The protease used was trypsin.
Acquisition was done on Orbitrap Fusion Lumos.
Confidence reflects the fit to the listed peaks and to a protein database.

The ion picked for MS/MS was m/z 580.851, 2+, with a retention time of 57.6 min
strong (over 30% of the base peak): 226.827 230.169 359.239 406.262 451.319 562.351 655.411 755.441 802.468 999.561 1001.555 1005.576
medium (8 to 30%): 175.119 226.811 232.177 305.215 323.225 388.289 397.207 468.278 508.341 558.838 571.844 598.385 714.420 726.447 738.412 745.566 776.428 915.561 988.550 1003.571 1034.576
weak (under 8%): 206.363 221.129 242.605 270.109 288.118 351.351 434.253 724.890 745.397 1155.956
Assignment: [+304.2071]-TPIADLAR
Confidence: 90%
Chemical formula: C45[13C]7H90N12[15N]2O15; Calculated monoisotopic mass: 1159.6886 Da; Share of listed intensity explained: 26%; Bond coverage: 3 of 7; Measured neutral mass: 1159.687 Da; Residues whose order the peaks leave open: P2-D5, L6-A7
Peak labels: 359.239: y3; 802.468: b5; 755.441: y7; 406.262: b1; 175.119: y1; 305.215: cleaved tag; 598.385: b3-H2O; 738.412: y7-NH3; 571.844: parent-H2O++; 397.207: int. PIAD